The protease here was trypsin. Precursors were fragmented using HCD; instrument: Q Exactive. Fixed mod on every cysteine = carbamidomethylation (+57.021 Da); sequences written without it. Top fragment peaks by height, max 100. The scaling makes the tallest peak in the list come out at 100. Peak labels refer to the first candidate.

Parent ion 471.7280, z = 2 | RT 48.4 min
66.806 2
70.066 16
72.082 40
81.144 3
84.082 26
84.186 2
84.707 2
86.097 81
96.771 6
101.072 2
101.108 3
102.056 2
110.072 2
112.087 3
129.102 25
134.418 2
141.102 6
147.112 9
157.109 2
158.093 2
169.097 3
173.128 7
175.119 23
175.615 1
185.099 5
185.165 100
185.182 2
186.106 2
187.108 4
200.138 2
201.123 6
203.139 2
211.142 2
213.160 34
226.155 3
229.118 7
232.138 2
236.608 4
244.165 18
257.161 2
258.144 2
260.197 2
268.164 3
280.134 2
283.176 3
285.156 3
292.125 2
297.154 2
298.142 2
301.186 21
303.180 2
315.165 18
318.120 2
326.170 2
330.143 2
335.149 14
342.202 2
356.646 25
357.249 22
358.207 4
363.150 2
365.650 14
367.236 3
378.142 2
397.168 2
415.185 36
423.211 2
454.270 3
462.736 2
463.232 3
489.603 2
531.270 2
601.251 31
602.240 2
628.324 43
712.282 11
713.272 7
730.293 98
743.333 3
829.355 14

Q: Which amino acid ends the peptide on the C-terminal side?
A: Arginine (R)

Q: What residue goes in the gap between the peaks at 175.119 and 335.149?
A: The gap is 160.030, which matches cysteine (C) with carbamidomethylation, residue mass 160.031.

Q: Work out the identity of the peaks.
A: a2 at 185.165, y5 at 730.293, imm. L/I at 86.097, imm. V at 72.082, y6++ at 415.185, b2 at 213.160, y4 at 601.251, y5-H2O++ at 356.646, y1 at 175.119, y5++ at 365.650, y2 at 335.149, y6 at 829.355, y5-H2O at 712.282, internal VE at 229.118, y5-NH3 at 713.272, internal VE-CO at 201.123, imm. R-NH3 at 112.087, imm. H at 110.072, y4-H2O++ at 292.125, imm. E at 102.056, b3 at 342.202, y2-NH3 at 318.120, y1-H2O at 157.109, y1-NH3 at 158.093

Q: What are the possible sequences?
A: LVEEHCR
ID confidence: highly likely, 95%

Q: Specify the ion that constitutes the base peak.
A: m/z 185.165 is due to a2, that is, the first 2 residues (LV), charge 1+, minus CO.

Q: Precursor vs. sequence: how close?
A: The error is +2.7 ppm, given a calculated m/z of 471.7267.

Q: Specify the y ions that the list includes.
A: y1, y2, y4, y5 and y6.

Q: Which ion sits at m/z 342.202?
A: Ion b3 is the peak at m/z 342.202: the first 3 residues (LVE), charge 1+.